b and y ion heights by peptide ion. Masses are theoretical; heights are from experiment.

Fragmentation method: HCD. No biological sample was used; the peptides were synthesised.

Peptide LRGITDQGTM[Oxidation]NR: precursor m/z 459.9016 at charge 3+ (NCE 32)
175.119 0.13 y1
218.602 0.02 y3++
269.126 0.09 y4++
270.192 0.11 b2
271.176 0.10 b5++
289.162 0.27 y2
297.637 0.01 y5++
327.214 0.13 b3
328.690 0.16 b6++
361.666 0.01 y6++
392.719 0.02 b7++
421.230 0.10 b8++
436.197 0.40 y3
440.298 0.51 b4
537.245 0.27 y4
541.346 0.36 b5
594.266 0.69 y5
656.373 1.00 b6
722.325 0.06 y6
784.431 0.09 b7
837.352 0.01 y7
841.453 0.07 b8

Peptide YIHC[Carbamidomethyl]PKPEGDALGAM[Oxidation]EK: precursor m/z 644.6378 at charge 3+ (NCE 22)
147.113 0.04 y1
276.155 0.03 y2
277.155 0.22 b2
332.670 0.03 y6++
400.200 0.12 b6++
414.214 0.35 b3
448.726 0.04 b7++
494.228 0.06 y4
513.247 0.14 b8++
541.758 0.03 b9++
551.249 0.38 y5
567.261 0.45 y11++
574.244 0.24 b4
599.271 0.20 b10++
631.308 0.03 y12++
634.790 0.33 b11++
664.333 0.19 y6
679.835 0.51 y13++
691.332 0.34 b12++
719.843 0.04 b13++
735.371 0.16 y7
755.361 0.06 b14++
759.850 0.68 y14++
799.392 0.12 b6
828.379 1.00 y15++
828.879 0.84 b15++
850.398 0.04 y8
884.921 0.03 y16++
893.400 0.04 b16++
907.419 0.12 y9
1036.462 0.03 y10
1133.514 0.10 y11

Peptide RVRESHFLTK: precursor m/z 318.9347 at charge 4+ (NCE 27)
147.113 0.15 y1
248.160 0.31 y2
254.660 0.07 y4++
255.809 0.10 b6+++
271.164 0.04 b4++
304.831 0.06 b7+++
314.680 0.14 b5++
323.190 0.01 y5++
342.526 0.02 b8+++
361.245 0.18 y3
366.706 0.03 y6++
376.209 0.02 b9+++
383.209 1.00 b6++
456.744 0.41 b7++
508.313 0.07 y4
513.286 0.11 b8++
628.353 0.03 b5

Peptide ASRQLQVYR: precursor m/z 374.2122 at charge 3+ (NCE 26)
158.092 0.04 b3++
159.076 0.04 b2
175.119 0.24 y1
219.129 0.02 y3++
222.122 0.05 b4++
278.664 0.09 b5++
315.178 0.11 b3
338.182 0.49 y2
342.693 0.03 b6++
437.251 1.00 y3
443.236 0.40 b4
473.759 0.07 b8++
481.780 0.21 y7++
525.296 0.69 y8++
556.320 0.33 b5
565.309 0.41 y4
678.393 0.03 y5
684.379 0.14 b6
806.452 0.02 y6

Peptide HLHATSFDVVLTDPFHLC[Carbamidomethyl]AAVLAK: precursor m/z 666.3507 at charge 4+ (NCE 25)
147.113 0.04 y1
218.150 0.03 y2
455.214 0.64 b8++
504.749 0.70 b9++
552.304 0.03 y15+++
554.283 0.34 b10++
610.825 0.09 b11++
613.839 0.34 y11++
644.332 0.04 b17+++
671.353 0.19 y12++
721.877 0.74 y13++
778.419 1.00 y14++
827.953 0.50 y15++
845.491 0.03 y8
877.487 0.16 y16++
909.421 0.18 b8
935.001 0.09 y17++
1008.490 0.25 b9
1107.558 0.05 b10

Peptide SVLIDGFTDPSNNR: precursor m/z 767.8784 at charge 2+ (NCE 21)
175.119 0.03 y1
187.108 0.27 b2
289.162 0.05 y2
300.192 0.97 b3
403.205 0.03 y3
413.276 0.40 b4
490.237 0.03 y4
528.303 0.25 b5
561.744 0.03 y10++
585.324 0.08 b6
587.290 0.84 y5
618.286 0.28 y11++
674.828 0.62 y12++
702.317 0.37 y6
724.362 0.01 y13++
732.393 0.19 b7
803.364 0.64 y7
833.440 0.10 b8
948.467 0.25 b9
950.433 0.21 y8
1007.454 0.54 y9
1122.481 1.00 y10
1235.565 0.30 y11
1246.595 0.01 b12
1348.649 0.07 y12
1360.638 0.01 b13

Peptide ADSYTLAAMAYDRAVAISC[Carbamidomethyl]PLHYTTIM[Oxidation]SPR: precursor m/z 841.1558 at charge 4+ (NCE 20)
175.119 0.09 y1
187.071 0.12 b2
274.103 0.13 b3
437.167 0.07 b4
538.214 0.08 b5
651.298 0.17 b6
735.370 0.08 y19+++
750.843 0.09 b14++
789.724 0.13 y20+++
789.874 0.09 y13++
793.373 0.09 b8
793.380 0.09 b22+++
813.403 0.36 y21+++
821.419 0.09 y7
846.416 0.20 y14++
857.083 0.43 y22+++
880.763 0.70 y23+++
881.417 0.76 b24+++
881.934 0.32 y15++
904.442 1.00 y24+++
931.469 0.09 y16++
942.136 0.58 y25+++
975.819 0.88 y26+++
1030.173 0.14 y27+++
1030.817 0.21 b28+++
1059.184 0.18 y28+++
1102.551 0.07 y19++

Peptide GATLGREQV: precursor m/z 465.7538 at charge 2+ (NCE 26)
118.086 0.05 y1
129.066 0.06 b2
230.114 0.24 b3
246.145 0.02 y2
343.185 0.06 b7++
351.201 0.06 y6++
401.725 0.13 y7++
407.214 0.03 b8++
531.289 0.03 y4
556.320 0.02 b6
588.310 1.00 y5
685.363 0.07 b7
701.394 0.39 y6
802.442 0.17 y7
813.421 0.08 b8

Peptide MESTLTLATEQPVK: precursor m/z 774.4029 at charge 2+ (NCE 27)
147.113 0.07 y1
261.090 0.35 b2
343.234 0.31 y3
348.122 0.10 b3
449.170 0.06 b4
471.293 0.09 y4
562.254 0.08 b5
600.335 0.09 y5
663.302 0.04 b6
701.383 0.34 y6
772.420 0.71 y7
776.386 0.04 b7
847.423 0.03 b8
885.504 0.48 y8
986.552 1.00 y9
1077.513 0.02 b10
1099.636 0.27 y10
1200.683 0.16 y11
1287.715 0.39 y12
1416.758 0.04 y13